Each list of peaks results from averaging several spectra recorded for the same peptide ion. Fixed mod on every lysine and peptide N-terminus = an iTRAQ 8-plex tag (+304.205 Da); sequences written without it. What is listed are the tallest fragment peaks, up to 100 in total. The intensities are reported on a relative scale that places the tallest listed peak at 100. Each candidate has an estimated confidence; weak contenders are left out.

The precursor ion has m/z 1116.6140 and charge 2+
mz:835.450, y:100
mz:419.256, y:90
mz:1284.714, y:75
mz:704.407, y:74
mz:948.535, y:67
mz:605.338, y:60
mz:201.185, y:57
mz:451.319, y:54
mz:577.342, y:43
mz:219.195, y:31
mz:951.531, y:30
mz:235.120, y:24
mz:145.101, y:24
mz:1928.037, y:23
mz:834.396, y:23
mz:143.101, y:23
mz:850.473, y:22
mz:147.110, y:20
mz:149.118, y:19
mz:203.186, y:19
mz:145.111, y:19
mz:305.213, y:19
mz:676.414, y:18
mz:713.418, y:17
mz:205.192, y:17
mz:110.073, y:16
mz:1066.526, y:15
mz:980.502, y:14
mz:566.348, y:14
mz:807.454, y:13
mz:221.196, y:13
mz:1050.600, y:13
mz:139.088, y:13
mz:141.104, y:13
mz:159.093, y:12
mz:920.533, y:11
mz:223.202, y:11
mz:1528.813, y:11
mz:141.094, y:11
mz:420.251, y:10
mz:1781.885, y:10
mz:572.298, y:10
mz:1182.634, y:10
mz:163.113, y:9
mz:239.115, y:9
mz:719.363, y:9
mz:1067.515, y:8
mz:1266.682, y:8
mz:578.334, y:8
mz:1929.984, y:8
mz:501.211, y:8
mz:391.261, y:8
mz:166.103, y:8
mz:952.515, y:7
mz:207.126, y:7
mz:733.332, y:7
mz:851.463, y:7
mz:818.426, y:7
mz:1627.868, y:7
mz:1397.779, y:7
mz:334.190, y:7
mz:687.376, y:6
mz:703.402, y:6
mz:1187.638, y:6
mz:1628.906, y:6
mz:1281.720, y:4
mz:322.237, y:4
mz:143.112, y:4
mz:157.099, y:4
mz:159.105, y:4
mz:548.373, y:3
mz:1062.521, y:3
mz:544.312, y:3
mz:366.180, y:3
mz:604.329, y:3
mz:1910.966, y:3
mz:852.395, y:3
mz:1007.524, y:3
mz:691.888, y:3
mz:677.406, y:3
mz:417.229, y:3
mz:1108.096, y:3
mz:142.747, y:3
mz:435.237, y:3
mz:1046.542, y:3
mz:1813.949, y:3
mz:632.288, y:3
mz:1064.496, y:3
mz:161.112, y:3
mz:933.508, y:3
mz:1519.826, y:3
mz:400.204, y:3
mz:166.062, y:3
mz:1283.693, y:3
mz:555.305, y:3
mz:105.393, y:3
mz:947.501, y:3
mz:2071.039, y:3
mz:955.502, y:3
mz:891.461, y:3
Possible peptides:
1. NWVMIPHVTHFDK 0.99
Modified residues: only the fixed ones | Bonds covered: 12 of 12 | Source protein: Dihydrolipoyllysine-residue acetyltransferase component of pyruvate dehydrogenase complex (aceF, P06959) | Position in protein: 419-431 | Taxon: Escherichia coli
Fragment annotation: [(451.319, "y1+"), (566.348, "y2+"), (713.418, "y3+"), (850.473, "y4+"), (951.531, "y5+"), (1050.600, "y6+"), (1187.638, "y7+"), (1284.714, "y8+"), (1397.779, "y9+"), (1528.813, "y10+"), (1627.868, "y11+"), (1813.949, "y12+"), (419.256, "b1+"), (605.338, "b2+"), (704.407, "b3+"), (835.450, "b4+"), (948.535, "b5+"), (1182.634, "b7+"), (1281.720, "b8+"), (691.888, "b9++"), (1519.826, "b10+"), (1781.885, "b12+"), (891.461, "b12++"), (933.508, "y5-H2O+"), (1266.682, "y8-H2O+"), (687.376, "b3-NH3+"), (818.426, "b4-NH3+"), (391.261, "a1+"), (577.342, "a2+"), (676.414, "a3+"), (807.454, "a4+"), (920.533, "a5+"), (1108.096, "precursor-NH3++"), (207.126, "PH-CO internal"), (235.120, "PH internal"), (239.115, "TH internal"), (334.190, "PHV internal"), (435.237, "PHVT internal"), (501.211, "THFD internal"), (572.298, "PHVTH internal"), (719.363, "PHVTHF internal"), (110.073, "immonium H"), (159.093, "immonium W"), (305.213, "cleaved tag"), (677.406, "a3+ isotope"), (851.463, "y4+ isotope")]

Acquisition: Species of origin: Escherichia coli. The fragmentation method was HCD.